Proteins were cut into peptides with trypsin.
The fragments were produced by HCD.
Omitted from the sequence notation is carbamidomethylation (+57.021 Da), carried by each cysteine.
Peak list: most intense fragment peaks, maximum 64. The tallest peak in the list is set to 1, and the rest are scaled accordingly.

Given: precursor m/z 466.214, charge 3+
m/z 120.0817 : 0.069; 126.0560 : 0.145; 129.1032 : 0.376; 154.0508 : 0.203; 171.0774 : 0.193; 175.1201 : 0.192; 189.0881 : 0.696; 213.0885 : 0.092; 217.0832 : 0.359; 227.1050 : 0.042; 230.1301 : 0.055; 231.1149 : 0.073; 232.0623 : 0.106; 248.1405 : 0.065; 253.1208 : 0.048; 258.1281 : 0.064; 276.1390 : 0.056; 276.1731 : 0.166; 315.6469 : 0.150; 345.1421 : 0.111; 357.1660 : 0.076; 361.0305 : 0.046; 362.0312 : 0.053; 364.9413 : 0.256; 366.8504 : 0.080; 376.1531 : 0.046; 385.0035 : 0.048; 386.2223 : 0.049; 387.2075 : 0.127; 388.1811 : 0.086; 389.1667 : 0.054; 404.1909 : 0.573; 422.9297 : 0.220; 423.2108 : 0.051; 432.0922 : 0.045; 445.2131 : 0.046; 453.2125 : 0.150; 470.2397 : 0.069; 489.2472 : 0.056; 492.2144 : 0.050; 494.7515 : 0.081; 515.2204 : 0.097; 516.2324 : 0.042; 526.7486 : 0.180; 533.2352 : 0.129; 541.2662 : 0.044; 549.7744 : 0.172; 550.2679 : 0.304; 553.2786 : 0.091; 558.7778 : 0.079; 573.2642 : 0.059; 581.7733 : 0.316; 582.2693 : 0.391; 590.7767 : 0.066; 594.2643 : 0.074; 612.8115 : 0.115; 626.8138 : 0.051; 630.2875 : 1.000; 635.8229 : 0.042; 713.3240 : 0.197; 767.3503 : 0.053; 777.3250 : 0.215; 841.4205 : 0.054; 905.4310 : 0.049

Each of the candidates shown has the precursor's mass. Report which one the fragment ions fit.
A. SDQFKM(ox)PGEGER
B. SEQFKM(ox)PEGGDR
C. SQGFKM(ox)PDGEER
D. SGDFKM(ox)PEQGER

Chosen: B (SEQFKM(ox)PEGGDR).

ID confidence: secure
Annotation:
- 630.2875: y6
- 189.0881: a2
- 404.1909: y4
- 582.2693: y10-NH3++
- 217.0832: b2
- 581.7733: y10-H2O++
- 777.3250: y7
- 713.3240: y7-CH4SO
- 175.1201: y1
- 526.7486: y9++
- 276.1731: internal-FK
- 453.2125: y8++
- 315.6469: y6++
- 533.2352: y5
- 345.1421: b3
- 515.2204: y5-H2O
- 494.7515: y9-CH4SO++
- 558.7778: y10-CH4SO++
- 357.1660: y7-CH4SO++
- 120.0817: immonium F
- 590.7767: y10++
- 276.1390: internal-KM(ox)
- 841.4205: y8-CH4SO
- 389.1667: y7++
- 767.3503: b6
- 423.2108: internal-FKM(ox)
- 492.2144: b4
- 905.4310: y8
- 227.1050: internal-PE